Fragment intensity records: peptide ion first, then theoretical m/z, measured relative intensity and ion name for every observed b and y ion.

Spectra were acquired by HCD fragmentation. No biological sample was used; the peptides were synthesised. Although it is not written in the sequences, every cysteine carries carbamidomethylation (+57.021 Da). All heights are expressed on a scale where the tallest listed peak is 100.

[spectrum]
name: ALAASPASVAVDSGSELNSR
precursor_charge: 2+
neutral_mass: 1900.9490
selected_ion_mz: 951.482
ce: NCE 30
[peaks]
mass=175.119;height=14 [y1]
mass=185.128;height=23 [b2]
mass=256.166;height=81 [b3]
mass=262.151;height=7 [y2]
mass=327.203;height=80 [b4]
mass=414.235;height=24 [b5]
mass=489.278;height=17 [y4]
mass=582.325;height=10 [b7]
mass=762.374;height=22 [y7]
mass=849.406;height=78 [y8]
mass=964.433;height=77 [y9]
mass=1063.501;height=100 [y10]
mass=1320.639;height=34 [y13]
mass=1575.761;height=38 [y16]
mass=1646.798;height=15 [y17]

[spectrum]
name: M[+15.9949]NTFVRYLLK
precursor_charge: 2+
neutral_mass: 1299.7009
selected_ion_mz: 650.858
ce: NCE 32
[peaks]
mass=147.113;height=100 [y1]
mass=260.197;height=67 [y2]
mass=262.086;height=54 [b2]
mass=363.133;height=22 [b3]
mass=373.281;height=9 [y3]
mass=383.189;height=15 [b6++]
mass=396.261;height=1 [y6++]
mass=464.721;height=33 [b7++]
mass=469.795;height=4 [y7++]
mass=510.202;height=4 [b4]
mass=520.319;height=13 [y8++]
mass=521.263;height=10 [b8++]
mass=536.344;height=9 [y4]
mass=577.340;height=11 [y9++]
mass=692.445;height=28 [y5]
mass=765.371;height=12 [b6]
mass=791.514;height=31 [y6]
mass=928.435;height=20 [b7]
mass=938.582;height=47 [y7]
mass=1039.630;height=43 [y8]
mass=1041.519;height=41 [b8]
mass=1153.673;height=13 [y9]
mass=1154.603;height=33 [b9]

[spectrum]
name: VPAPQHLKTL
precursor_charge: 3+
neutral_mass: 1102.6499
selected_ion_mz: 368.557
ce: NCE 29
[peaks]
mass=132.102;height=21 [y1]
mass=197.128;height=9 [b2]
mass=233.150;height=34 [y2]
mass=306.197;height=7 [y5++]
mass=361.245;height=16 [y3]
mass=370.227;height=4 [y6++]
mass=418.753;height=100 [y7++]
mass=454.272;height=42 [y8++]
mass=474.329;height=9 [y4]
mass=502.798;height=28 [y9++]
mass=611.388;height=31 [y5]
mass=739.446;height=5 [y6]
mass=836.499;height=60 [y7]
mass=907.536;height=11 [y8]

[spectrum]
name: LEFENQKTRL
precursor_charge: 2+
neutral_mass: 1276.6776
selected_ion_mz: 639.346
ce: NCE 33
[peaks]
mass=243.134;height=65 [b2]
mass=288.203;height=11 [y2]
mass=380.227;height=9 [y6++]
mass=389.251;height=23 [y3]
mass=390.202;height=8 [b3]
mass=444.749;height=12 [y7++]
mass=517.346;height=31 [y4]
mass=518.283;height=71 [y8++]
mass=519.245;height=3 [b4]
mass=573.799;height=20 [b9++]
mass=582.804;height=46 [y9++]
mass=645.404;height=23 [y5]
mass=759.447;height=62 [y6]
mass=761.346;height=3 [b6]
mass=888.490;height=47 [y7]
mass=1035.558;height=100 [y8]
mass=1146.590;height=4 [b9]
mass=1164.601;height=21 [y9]

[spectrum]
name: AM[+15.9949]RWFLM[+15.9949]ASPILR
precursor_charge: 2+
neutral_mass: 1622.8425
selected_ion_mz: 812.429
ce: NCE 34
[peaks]
mass=175.119;height=100 [y1]
mass=219.080;height=5 [b2]
mass=288.203;height=9 [y2]
mass=375.181;height=13 [b3]
mass=484.728;height=7 [b7++]
mass=498.340;height=22 [y4]
mass=585.372;height=16 [y5]
mass=656.409;height=27 [y6]
mass=703.392;height=6 [y11++]
mass=708.329;height=4 [b5]
mass=916.528;height=7 [y8]
mass=1063.597;height=10 [y9]
mass=1126.517;height=6 [b9]
mass=1249.676;height=10 [y10]